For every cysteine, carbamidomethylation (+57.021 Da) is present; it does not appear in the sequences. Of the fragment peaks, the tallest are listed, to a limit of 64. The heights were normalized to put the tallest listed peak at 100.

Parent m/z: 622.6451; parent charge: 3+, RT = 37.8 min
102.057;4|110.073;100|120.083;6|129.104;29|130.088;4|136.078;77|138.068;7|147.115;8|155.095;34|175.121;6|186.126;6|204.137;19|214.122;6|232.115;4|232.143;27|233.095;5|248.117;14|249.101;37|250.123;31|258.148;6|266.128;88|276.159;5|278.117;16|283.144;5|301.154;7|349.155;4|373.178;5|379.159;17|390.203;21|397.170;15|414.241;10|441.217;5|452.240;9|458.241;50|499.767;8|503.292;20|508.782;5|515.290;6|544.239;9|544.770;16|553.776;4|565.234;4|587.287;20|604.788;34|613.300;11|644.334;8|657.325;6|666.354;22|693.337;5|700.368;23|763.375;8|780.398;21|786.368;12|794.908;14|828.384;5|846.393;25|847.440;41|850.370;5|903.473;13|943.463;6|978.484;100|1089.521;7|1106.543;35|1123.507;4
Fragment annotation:
- 102.057: Imm-E
- 129.104: y1-H2O
- 130.088: y1-NH3
- 136.078: Imm-Y
- 147.115: y1
- 186.126: y2-H2O
- 204.137: y2
- 250.123: a2
- 278.117: b2
- 301.154: y3-H2O
- 349.155: b3
- 373.178: internal EKD
- 452.240: y8^2
- 508.782: y9^2
- 565.234: y5
- 693.337: y6
- 794.908: y14^2
- 850.370: b7
- 903.473: y8
Possible peptides:
#1 NYAEEKDIPLKDMDGK, 0.99
Mods: none; Elemental formula: C80H128N20O29S; Precursor mass error: +13.8 ppm; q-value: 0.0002; Species: Carnobacterium maltaromaticum; Observed mass: 1864.913 Da; Residues whose order the peaks leave open: N1-Y2, E4-D7, P9-L10, D12-D14
Looks chimeric with: HQMFLEPEGR (2+), giving y1 175.121, y2 232.143, b2 266.128, b3 397.170, y4 458.241, b4 544.239, y5 587.287, b5 657.325, y6 700.368, b6 786.368, y7 847.440, y8 978.484, y9 1106.543

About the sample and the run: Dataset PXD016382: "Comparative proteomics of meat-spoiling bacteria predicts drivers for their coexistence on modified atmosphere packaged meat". The sample: material: bacterial cells; medium: meat simulation medium; time: exponential growth phase. The protein sample was treated with trypsin for digestion. Note that the data were acquired on Q Exactive HF-X with HCD fragmentation.